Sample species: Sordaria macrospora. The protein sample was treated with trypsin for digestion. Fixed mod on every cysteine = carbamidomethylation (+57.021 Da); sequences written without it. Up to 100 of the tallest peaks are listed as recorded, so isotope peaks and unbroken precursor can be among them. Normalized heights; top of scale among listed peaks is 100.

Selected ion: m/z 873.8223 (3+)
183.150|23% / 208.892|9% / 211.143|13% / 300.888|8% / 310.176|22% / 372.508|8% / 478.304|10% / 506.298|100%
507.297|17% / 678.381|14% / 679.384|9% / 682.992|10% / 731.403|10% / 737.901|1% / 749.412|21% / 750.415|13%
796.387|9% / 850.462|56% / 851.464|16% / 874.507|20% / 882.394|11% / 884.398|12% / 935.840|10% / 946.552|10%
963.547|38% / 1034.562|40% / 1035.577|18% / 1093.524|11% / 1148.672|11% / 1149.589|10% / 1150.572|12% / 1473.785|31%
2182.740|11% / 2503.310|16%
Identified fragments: 506.298 [y4] | 850.462 [y8] | 963.547 [y9] | 183.150 [internal-PL-CO] | 310.176 [y2] | 749.412 [y7] | 507.297 [y4+i] | 851.464 [y8+i] | 678.381 [y6] | 750.415 [y7+i] | 211.143 [internal-PL] | 882.394 [b7] | 478.304 [internal-PLGPI] | 731.403 [y7-H2O] | 679.384 [y6+i]
Likeliest peptide: KM[+15.9949]YDQLSPLGPILLALTAATPVYK [good, 90%]
Modifications: oxidation on M2
Elemental formula: C122H199N27O34S
Monoisotopic mass: 2618.4393 Da
Mass error: +2.2 ppm
Backbone bonds with an ion: 7 of 23
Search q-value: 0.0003
Organism: Sordaria macrospora
Order taken from the database: K1-S7, P8-A15, A19-T20, P21-V22, Y23-K24